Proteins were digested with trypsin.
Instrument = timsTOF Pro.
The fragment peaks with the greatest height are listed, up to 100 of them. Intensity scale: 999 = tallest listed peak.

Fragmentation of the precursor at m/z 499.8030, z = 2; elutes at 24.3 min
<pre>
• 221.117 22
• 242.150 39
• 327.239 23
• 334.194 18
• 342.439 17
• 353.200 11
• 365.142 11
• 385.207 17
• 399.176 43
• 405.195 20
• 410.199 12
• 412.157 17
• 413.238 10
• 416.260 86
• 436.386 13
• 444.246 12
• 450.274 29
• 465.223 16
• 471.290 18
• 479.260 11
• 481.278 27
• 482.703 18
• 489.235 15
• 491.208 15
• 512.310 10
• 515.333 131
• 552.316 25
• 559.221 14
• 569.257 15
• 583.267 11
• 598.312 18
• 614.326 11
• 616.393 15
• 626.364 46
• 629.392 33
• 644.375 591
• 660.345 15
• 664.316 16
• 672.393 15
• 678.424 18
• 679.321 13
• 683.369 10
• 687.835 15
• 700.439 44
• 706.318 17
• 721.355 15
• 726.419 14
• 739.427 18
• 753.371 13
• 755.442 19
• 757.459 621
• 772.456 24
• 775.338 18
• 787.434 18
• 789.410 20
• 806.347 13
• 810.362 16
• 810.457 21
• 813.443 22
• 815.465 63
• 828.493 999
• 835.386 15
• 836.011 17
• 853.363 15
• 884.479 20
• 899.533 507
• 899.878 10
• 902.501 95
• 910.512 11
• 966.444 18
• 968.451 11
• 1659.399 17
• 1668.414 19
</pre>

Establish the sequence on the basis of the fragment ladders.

Given a precursor m/z of 499.8030 and a charge of 2+, the neutral mass equals 997.591 Da.

y ladder, read from the C-terminal end, beginning with water plus a proton (19.018):
y? 416.260: +397.242 = an unresolved gap
y? 515.333: +99.073 = V
y? 644.375: +129.042 = E
y? 757.459: +113.084 = L/I
y? 828.493: +71.034 = A
y? 899.533: +71.040 = A
Spacing between the final y ion and MH+: 99.07 = V

Sequence with mass gaps: VAALEV[397.242 Da]. L stands for leucine or isoleucine, which have the same mass.

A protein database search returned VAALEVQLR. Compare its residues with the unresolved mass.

The gap of 397.242 is QLR, calculated 397.244.
The peptide's calculated mass is 997.592 Da.

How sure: confident, 99%
Labelled peaks: b3 242.150, int(AALE) 385.207, int(ALEV) 413.238, y3 416.260, y8++ 450.274, y4 515.333, y5-H2O 626.364, y5 644.375, y6 757.459, y7 828.493, y8 899.533